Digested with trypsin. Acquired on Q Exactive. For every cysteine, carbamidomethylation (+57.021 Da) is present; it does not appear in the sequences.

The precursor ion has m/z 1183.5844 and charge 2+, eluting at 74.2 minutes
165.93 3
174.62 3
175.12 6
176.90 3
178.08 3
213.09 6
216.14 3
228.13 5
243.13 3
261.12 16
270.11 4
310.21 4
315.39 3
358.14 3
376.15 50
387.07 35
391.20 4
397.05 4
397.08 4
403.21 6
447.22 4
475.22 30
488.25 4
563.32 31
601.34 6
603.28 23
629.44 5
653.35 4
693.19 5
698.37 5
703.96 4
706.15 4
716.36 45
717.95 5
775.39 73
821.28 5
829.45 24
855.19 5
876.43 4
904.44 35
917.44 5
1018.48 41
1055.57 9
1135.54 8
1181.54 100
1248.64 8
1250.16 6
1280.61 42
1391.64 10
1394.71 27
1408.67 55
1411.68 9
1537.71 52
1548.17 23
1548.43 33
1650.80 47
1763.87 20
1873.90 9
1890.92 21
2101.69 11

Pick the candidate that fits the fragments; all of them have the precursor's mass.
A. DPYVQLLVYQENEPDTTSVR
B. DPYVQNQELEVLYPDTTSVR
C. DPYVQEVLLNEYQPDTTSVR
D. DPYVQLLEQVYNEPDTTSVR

Answer: D (DPYVQLLEQVYNEPDTTSVR).

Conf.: firm, 99%
Interpreted peaks: 175.12 (y1+) | 563.32 (y5+) | 775.39 (y7+) | 904.44 (y8+) | 1018.48 (y9+) | 1181.54 (y10+) | 1280.61 (y11+) | 1408.67 (y12+) | 1537.71 (y13+) | 1650.80 (y14+) | 1763.87 (y15+) | 213.09 (b2+) | 376.15 (b3+) | 475.22 (b4+) | 603.28 (b5+) | 716.36 (b6+) | 829.45 (b7+) | 1391.64 (y12-NH3+) | 358.14 (b3-H2O+) | 447.22 (a4+) | 228.13 (int. VQ) | 243.13 (int. LE) | 261.12 (int. PY) | 391.20 (int. YVQ) | 488.25 (int. PYVQ) | 601.34 (int. PYVQL)